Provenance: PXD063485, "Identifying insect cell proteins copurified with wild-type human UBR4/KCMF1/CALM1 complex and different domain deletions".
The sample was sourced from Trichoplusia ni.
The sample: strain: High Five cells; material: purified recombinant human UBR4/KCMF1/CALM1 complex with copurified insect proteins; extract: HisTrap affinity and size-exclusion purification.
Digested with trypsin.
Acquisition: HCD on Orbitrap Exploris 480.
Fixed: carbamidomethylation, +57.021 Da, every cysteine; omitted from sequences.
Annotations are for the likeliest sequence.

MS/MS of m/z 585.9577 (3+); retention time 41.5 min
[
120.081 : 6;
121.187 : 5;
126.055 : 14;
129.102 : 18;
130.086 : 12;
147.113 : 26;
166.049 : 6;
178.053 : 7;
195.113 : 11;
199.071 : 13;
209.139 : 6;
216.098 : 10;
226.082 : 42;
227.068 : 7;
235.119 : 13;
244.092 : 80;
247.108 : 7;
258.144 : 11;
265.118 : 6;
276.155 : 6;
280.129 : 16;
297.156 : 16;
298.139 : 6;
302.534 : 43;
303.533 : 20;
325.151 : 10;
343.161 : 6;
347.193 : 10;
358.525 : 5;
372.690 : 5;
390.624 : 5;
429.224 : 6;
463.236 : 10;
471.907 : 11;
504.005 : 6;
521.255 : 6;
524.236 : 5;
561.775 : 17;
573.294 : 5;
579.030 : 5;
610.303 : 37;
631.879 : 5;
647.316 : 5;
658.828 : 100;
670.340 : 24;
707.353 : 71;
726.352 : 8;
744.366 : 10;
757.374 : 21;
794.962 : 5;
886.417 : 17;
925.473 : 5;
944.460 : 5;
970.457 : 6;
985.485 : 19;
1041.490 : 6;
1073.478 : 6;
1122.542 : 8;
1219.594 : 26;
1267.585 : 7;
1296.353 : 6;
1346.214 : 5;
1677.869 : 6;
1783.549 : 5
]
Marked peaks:
147.113	y1 +K
276.155	y2 +E
347.193	y3 +A
573.294	y5 +PE
670.340	y6 +P
757.374	y7 +S
886.417	y8 +E
985.485	y9 +V
1122.542	y10 +H
561.775	y10++
1219.594	y11 +P
610.303	y11++
658.828	y12++ +P
707.353	y13++ +P
471.907	y13+++
244.092	b2 +EN
343.161	b3 +V
129.102	y1-H2O
130.086	y1-NH3
258.144	y2-H2O
226.082	b2-H2O
227.068	b2-NH3
325.151	b3-H2O
216.098	a2
195.113	int PP
235.119	int PH
280.129	int PEA-H2O
298.139	int PEA
429.224	int PPPH
524.236	int PPEAE
647.316	int PPHVES
Call: ENVPPPHVESPPEAEK (confidence 99%)
Modified residues: none
Mass error: +2.1 ppm
Cleavages seen: 13 of 15
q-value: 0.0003
Protein's organism: Trichoplusia ni
Precursor neutral mass: 1754.851 Da
Cleavage: one end was not made by the enzyme